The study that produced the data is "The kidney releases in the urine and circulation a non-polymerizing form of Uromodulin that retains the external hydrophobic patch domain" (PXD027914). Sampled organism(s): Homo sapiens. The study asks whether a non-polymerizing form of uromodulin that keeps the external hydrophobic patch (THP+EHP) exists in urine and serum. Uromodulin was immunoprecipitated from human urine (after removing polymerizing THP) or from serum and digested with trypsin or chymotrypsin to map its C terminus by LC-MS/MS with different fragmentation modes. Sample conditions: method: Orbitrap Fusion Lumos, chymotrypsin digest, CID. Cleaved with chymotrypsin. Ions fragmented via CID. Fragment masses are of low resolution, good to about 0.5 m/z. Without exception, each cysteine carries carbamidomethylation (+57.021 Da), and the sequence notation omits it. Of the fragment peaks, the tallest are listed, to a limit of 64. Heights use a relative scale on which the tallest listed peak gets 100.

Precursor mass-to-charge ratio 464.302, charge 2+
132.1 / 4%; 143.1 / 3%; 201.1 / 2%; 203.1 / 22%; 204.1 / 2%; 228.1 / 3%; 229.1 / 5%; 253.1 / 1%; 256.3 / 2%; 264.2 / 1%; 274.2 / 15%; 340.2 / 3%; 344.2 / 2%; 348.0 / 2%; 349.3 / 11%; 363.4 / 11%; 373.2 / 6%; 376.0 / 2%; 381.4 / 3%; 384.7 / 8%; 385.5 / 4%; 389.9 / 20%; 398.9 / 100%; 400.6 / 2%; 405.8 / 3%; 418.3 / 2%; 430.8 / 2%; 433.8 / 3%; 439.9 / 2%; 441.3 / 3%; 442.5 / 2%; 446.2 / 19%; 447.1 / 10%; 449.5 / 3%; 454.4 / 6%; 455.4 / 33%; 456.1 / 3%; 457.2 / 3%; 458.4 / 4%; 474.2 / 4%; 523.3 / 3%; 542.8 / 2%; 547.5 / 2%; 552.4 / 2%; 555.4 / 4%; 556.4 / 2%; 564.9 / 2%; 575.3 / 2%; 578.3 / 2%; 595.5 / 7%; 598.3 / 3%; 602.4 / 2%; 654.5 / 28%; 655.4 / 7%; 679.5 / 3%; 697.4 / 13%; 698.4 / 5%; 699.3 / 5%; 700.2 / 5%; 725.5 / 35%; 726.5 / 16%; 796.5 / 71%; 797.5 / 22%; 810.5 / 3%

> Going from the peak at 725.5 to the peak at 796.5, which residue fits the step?
The residue matching the gap of 71.0 is alanine (A), residue mass 71.0.

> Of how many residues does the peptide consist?
9 residues in total.

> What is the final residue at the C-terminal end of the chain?
Leucine or isoleucine (L/I).

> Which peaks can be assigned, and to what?
132.1 [y1 +L], 203.1 [y2 +A], 274.2 [y3 +A], 373.2 [y4 +V], 474.2 [y5 +T], 454.4 [b4], 654.5 [b6 +TV], 725.5 [b7 +A], 363.4 [b7 2+], 796.5 [b8 +A], 398.9 [b8 2+], 810.5 [y8-H2O], 389.9 [b8-H2O 2+], 455.4 [p-H2O 2+], 655.4 [b6 isotope], 726.5 [b7 isotope], 797.5 [b8 isotope]

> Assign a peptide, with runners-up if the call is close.
VRVVTVAAL
Estimated confidence: 0.99
Other contenders: none

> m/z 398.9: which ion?
Peak at m/z 398.9, assigned b8 2+: the first 8 residues (VRVVTVAA), charge 2+.

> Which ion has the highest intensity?
The ion b8 2+ gives the peak at m/z 398.9; it corresponds to the first 8 residues (VRVVTVAA), charge 2+.

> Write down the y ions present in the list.
y1, y2, y3, y4 and y5.

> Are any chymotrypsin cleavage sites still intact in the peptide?
None were missed.